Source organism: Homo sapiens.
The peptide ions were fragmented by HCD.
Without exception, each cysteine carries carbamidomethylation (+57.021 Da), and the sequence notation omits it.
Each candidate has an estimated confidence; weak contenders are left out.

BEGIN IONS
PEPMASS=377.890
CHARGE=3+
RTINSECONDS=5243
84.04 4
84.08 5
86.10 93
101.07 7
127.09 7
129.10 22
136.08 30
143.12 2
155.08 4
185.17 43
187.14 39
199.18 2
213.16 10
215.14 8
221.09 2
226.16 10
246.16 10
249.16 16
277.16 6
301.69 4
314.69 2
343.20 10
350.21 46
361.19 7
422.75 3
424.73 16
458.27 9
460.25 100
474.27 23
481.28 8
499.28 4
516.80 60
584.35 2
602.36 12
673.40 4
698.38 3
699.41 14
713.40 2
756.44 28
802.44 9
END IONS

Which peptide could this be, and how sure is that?
- VLYGPKIDRA, almost certain, 99%

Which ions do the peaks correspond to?
* 246.16 = y2+
* 361.19 = y3+
* 474.27 = y4+
* 602.36 = y5+
* 301.69 = y5++
* 699.41 = y6+
* 350.21 = y6++
* 756.44 = y7+
* 460.25 = y8++
* 516.80 = y9++
* 213.16 = b2+
* 584.35 = y5-H2O+
* 185.17 = a2+
* 127.09 = internal GP-CO
* 155.08 = internal GP
* 221.09 = internal YG
* 226.16 = internal PK
* 249.16 = internal LY-CO
* 277.16 = internal LY
* 84.08 = Imm-K-NH3
* 86.10 = Imm-L/I
* 136.08 = Imm-Y